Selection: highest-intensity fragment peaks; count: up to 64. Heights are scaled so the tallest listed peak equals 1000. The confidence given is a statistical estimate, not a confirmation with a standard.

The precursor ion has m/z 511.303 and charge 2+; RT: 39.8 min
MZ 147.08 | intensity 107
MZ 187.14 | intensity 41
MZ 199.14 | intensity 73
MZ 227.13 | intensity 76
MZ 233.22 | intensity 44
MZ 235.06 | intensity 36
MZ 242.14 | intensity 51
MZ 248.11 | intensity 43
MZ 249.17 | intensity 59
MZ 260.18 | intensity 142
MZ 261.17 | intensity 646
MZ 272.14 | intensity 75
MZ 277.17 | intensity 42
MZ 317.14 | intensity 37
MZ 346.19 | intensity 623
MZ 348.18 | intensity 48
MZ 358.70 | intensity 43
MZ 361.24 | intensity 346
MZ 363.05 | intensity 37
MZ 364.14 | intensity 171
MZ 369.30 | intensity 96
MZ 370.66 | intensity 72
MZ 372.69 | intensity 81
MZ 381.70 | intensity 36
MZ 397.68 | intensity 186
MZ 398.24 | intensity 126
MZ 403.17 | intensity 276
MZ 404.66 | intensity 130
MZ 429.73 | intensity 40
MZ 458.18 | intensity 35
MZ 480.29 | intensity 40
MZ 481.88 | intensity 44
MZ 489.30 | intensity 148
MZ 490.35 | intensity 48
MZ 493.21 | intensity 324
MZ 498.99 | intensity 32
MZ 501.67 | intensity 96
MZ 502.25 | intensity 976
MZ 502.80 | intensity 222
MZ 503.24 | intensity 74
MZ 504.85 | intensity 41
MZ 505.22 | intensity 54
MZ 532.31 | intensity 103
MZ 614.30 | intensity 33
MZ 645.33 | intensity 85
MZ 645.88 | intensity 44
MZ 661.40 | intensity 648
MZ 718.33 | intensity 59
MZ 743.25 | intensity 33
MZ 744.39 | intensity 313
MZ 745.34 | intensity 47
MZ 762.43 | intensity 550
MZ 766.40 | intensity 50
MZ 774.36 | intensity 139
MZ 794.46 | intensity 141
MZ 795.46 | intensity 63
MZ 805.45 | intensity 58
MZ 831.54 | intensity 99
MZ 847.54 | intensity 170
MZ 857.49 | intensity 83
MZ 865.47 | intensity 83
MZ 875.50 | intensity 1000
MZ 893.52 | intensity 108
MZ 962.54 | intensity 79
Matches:
1) RVLYETLK	0.99
PTMs: none; Elemental formula: C47H80N12O13; Calculated mass: 1020.5968 Da; Backbone bonds with an ion: 7 of 7; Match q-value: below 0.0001; Taxon: Prymnesium parvum; Observed mass: 1020.591 Da; Residues the ladder does not order: none
Matched peaks: 147.08 = y1 | 242.14 = y2-H2O | 260.18 = y2 | 361.24 = y3 | 369.30 = b3 | 502.25 = precursor-H2O 2+ | 532.31 = b4 | 661.40 = b5 | 744.39 = b6-H2O | 762.43 = b6 | 766.40 = y6 | 847.54 = y7-H2O or a7 | 857.49 = b7-H2O | 865.47 = y7 | 875.50 = b7

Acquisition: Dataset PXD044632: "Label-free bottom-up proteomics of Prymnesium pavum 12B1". The sample was prepared from Prymnesium parvum. Proteins were digested with trypsin. Instrument used: Orbitrap Fusion. Fragmentation used: CID. Fragment tolerance: 0.5 m/z.